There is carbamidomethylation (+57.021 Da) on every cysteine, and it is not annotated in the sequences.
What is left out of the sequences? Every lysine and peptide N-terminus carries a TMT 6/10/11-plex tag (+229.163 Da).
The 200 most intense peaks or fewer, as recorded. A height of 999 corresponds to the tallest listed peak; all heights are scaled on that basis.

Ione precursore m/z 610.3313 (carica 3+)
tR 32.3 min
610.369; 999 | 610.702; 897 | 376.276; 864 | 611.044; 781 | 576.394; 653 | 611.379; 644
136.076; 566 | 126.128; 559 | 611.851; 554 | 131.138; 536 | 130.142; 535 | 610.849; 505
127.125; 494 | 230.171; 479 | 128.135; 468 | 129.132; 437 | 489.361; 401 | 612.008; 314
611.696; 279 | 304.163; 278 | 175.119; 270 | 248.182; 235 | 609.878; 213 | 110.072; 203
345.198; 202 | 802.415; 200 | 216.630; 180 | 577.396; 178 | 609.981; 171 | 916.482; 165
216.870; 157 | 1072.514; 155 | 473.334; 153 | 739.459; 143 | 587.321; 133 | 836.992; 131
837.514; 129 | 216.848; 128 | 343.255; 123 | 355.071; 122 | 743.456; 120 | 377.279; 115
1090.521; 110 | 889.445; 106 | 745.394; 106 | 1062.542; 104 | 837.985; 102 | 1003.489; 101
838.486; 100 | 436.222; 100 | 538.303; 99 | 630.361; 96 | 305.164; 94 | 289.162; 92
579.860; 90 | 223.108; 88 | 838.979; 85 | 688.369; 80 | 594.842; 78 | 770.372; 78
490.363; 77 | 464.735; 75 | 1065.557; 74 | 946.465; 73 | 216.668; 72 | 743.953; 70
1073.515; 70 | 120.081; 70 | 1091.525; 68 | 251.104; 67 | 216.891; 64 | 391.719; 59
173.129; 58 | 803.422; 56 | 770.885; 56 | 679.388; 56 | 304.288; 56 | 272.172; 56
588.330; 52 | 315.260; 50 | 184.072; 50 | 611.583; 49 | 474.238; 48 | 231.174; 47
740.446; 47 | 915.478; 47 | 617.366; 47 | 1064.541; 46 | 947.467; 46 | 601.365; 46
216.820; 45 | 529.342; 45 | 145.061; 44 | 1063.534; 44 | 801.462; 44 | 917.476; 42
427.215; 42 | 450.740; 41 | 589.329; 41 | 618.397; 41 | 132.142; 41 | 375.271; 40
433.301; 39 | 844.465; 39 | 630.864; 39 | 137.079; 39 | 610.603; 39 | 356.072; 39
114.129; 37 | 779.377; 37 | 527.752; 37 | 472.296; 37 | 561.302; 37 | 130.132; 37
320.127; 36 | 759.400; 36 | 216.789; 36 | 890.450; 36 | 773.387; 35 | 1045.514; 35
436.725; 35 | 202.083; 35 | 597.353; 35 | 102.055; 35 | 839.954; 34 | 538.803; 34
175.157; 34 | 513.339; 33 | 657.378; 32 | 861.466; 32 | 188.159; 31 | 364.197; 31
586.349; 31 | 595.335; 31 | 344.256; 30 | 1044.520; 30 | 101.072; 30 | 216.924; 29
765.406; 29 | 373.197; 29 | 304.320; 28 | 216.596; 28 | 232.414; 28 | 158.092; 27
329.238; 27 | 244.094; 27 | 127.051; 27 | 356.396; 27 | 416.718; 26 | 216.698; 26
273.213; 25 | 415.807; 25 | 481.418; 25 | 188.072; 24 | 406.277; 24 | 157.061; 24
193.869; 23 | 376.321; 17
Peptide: IEDTGGSGGSYSIK [0.99]
Theoretical neutral mass: 1827.9620 Da
Error: +5.5 ppm
Bonds covered: 13 of 13
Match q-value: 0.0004
Neutral mass: 1827.972 Da
Order taken from the database: none
Explained peaks: Imm-E 102.055, tag reporter 126.128, tag reporter 127.125, tag reporter 128.135, tag reporter 129.132, tag reporter 130.132, tag reporter 130.142, tag reporter 131.138, tag reporter isotope 132.142, Imm-Y 136.076, Imm-Y isotope 137.079, int(GGS-18) 184.072, int(GGS) 202.083, whole tag 230.171, whole tag isotope 231.174, a1 315.260, b1 343.255, b1 isotope 344.256, y1 376.276, y1 isotope 377.279, b2 472.296, y2 489.361, y2 isotope 490.363, y3 576.394, y3 isotope 577.396, b3 587.321, b3 isotope 588.330, b3 2nd isotope 589.329, b4 688.369, y4 739.459, b5 745.394, b6 802.415, b6 isotope 803.422, b7 889.445, b7 isotope 890.450, b8 946.465, b8 isotope 947.467, b9 1003.489, b10-18 1072.514, b10-18 isotope 1073.515, b10 1090.521, b10 isotope 1091.525

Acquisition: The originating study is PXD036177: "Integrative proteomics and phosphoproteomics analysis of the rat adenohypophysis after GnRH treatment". The biological source of the sample is Rattus norvegicus. Recorded for this sample: material: adenohypophysis; multiplexed conditions: negative control and GnRH (gonadorelin) treated. Enzyme: trypsin. Mass spectrometer Q Exactive HF, fragmentation HCD.